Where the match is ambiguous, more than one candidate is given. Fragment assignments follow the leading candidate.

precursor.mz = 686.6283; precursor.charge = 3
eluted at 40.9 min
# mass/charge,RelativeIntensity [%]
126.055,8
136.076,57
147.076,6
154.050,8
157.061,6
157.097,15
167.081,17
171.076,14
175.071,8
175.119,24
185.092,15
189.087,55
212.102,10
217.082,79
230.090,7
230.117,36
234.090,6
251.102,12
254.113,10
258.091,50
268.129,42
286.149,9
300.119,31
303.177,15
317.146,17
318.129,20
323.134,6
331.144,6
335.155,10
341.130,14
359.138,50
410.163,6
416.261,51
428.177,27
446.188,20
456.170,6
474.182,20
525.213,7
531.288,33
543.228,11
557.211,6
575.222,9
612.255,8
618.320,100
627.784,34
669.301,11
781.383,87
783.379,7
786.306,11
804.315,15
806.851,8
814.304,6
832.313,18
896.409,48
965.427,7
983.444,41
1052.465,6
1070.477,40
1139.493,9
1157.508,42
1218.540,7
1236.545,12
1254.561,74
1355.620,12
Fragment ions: y(1) +R = 175.119, y(2) +Q = 303.177, y(3) +L = 416.261, y(4) +D = 531.288, y(5) +S = 618.320, y(6) +Y = 781.383, y(7) +D = 896.409, y(8) +S = 983.444, y(9) +S = 1070.477, y(10) +S = 1157.508, y(11) +P = 1254.561, y(11)²⁺ = 627.784, y(14)²⁺ +PC[+57.0215]T = 806.851, b(2) +SE = 217.082, b(3) +T = 318.129, b(4) +Q = 446.188, b(7) +PC[+57.0215]T = 804.315, y(2)-NH3 = 286.149, y(8)-H2O = 965.427, y(9)-H2O = 1052.465, y(10)-H2O = 1139.493, y(11)-H2O = 1236.545, y(12)-H2O²⁺ = 669.301, b(3)-H2O = 300.119, b(4)-H2O = 428.177, b(7)-H2O = 786.306, a(2) = 189.087, int. SS-CO = 147.076, int. SS-H2O = 157.061, int. PS-CO = 157.097, int. PS-H2O = 167.081, int. SS = 175.071, int. PS = 185.092, int. YS = 251.102, int. PC[+57.0215] = 258.091, int. PC[+57.0215]T-H2O = 341.130, int. PC[+57.0215]T = 359.138, int. PSSSD = 474.182, immonium Y = 136.076
ID: SETQPC[+57.0215]TPSSSDYSDLQR
How sure: 99%
Other contenders: none in contention
Modifications: carbamidomethylation on C6
Formula: C82H128N24O36S
Mass error: -0.6 ppm
Explained intensity: 81%
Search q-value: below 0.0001
From protein: Vasodilator-stimulated phosphoprotein (VASP, P50552)
Protein's organism: Homo sapiens
Neutral mass: 2056.863 Da
Order not fixed by the main ion series: S1-E2, P5-T7

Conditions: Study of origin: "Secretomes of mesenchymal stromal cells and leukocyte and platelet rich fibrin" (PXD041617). The specimen is from Homo sapiens. The study compares the secreted proteome of human bone marrow mesenchymal stromal cells with that of leukocyte- and platelet-rich fibrin, an established growth-factor therapy, in the context of wound healing and regeneration. Conditioned media from three donors per group were analysed by label-free quantitative proteomics, with an additional pooled sample per group. Sample conditions: material: L-PRF conditioned medium; extract: conditioned medium, 3 kDa ultrafiltration. Protease: trypsin. For these measurements the instrument was LTQ Orbitrap Elite and fragmentation was done by HCD.